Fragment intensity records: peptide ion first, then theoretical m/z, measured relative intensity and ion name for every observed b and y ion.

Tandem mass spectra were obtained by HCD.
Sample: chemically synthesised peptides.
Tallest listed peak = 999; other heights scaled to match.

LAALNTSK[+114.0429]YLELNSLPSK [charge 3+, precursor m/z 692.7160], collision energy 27
147.113	110	y1
185.128	679	b2
234.145	80	y2
256.166	480	b3
331.198	999	y3
369.250	80	b4
444.282	120	y4
483.293	30	b5
500.787	20	y9^2
531.314	140	y5
584.340	50	b6
595.332	30	b10^2
645.357	410	y6
659.854	30	b11^2
671.372	80	b7
703.388	120	y11^2
716.396	30	b12^2
746.904	160	y12^2
758.441	450	y7
797.428	150	y13^2
854.449	310	y14^2
873.475	40	b15^2
887.483	549	y8
910.991	160	y15^2
913.510	60	b8
946.510	420	y16^2
982.028	230	y17^2
1000.567	270	y9
1076.573	90	b9
1163.631	260	y10
1318.700	40	b11
1405.769	40	y11

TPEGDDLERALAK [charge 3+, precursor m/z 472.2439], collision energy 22
199.108	222	b2
400.753	222	y7^2
544.291	333	y10^2
608.812	999	y11^2
634.810	111	b12^2
657.338	555	y12^2

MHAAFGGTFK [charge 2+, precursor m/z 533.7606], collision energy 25
147.113	60	y1
269.107	999	b2
294.181	40	y2
308.139	10	b6^2
340.144	240	b3
411.181	70	b4
468.240	719	y9^2
509.272	70	y5
558.249	40	b5
656.340	120	y6
727.377	250	y7
773.340	30	b8
798.414	929	y8
920.408	20	b9
935.473	80	y9

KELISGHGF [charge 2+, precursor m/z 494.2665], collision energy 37
166.086	240	y1
223.108	280	y2
258.145	280	b2
360.167	999	y3
371.229	240	b3
383.216	180	b7^2
411.727	80	b8^2
417.188	360	y4
484.313	60	b4
504.220	979	y5
617.304	460	y6
628.366	280	b6
730.388	539	y7
765.425	40	b7
859.431	320	y8

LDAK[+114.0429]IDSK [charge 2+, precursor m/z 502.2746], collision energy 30
147.113	150	y1
229.118	569	b2
234.145	749	y2
300.155	50	b3
349.172	260	y3
352.701	20	y5^2
388.219	190	y6^2
445.733	140	y7^2
462.256	440	y4
542.293	290	b4
655.377	60	b5
704.394	300	y5
770.404	110	b6
775.431	879	y6
857.436	20	b7
890.458	999	y7

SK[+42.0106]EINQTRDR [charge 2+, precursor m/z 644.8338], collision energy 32
175.119	999	y1
258.145	669	b2
290.146	130	y2
387.187	619	b3
395.202	30	y6^2
451.744	599	y7^2
500.271	120	b4
516.265	140	y8^2
547.295	30	y4
601.318	90	y9^2
614.314	130	b5
675.353	30	y5
742.373	20	b6
789.396	90	y6
902.480	80	y7
999.522	80	b8
1031.523	90	y8
1114.549	999	b9